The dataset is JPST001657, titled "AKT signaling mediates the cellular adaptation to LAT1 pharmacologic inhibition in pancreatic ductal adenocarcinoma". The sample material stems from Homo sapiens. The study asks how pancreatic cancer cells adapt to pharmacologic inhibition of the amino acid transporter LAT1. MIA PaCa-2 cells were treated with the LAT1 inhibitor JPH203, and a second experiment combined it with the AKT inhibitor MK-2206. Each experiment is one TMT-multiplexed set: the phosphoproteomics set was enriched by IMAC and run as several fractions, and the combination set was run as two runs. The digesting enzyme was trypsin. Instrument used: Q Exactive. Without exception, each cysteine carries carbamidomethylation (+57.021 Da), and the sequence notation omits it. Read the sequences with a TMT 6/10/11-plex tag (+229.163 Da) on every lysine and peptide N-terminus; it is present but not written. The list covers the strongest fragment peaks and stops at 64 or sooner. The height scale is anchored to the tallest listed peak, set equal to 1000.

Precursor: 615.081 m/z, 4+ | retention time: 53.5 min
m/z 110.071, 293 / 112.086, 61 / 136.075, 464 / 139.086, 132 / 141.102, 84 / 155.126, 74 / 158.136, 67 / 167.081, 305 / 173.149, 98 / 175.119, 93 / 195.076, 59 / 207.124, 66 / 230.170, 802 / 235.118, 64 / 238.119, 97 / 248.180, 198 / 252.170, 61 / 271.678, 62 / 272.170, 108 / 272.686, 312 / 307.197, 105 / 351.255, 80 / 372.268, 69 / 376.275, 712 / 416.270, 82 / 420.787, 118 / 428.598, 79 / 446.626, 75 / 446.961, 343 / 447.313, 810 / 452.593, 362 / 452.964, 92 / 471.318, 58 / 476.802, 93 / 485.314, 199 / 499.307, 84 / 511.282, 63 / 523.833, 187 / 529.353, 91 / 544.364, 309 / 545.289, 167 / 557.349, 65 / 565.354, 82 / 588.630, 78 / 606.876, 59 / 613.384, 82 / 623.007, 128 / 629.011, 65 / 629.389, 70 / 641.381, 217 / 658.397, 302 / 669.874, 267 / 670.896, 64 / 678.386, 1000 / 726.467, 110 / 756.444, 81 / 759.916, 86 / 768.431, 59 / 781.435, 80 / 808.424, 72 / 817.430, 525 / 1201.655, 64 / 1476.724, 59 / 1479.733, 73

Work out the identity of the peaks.
y1 376.28
y2 447.31
y3 544.36
y3++ 272.69
b2++ 372.27
b4++ 485.31
b8++ 678.39
b8+++ 452.59
b9++ 759.92
b10++ 817.43
b10+++ 545.29
y4-H3PO4 613.38
y4-H3PO4++ 307.20
y5-H3PO4 726.47
b4-NH3++ 476.80
b8-NH3++ 669.87
b10-H2O++ 808.42
imm. R-NH3 112.09
imm. Y 136.08
cleaved tag 230.17

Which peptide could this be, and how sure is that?
KRPEPSSDYDLS[+79.9663]PAK (prob. 0.99)

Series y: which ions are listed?
y1, y2 and y3.

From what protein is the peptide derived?
BCL-6 corepressor (BCOR, Q6W2J9), residues 1399 to 1413.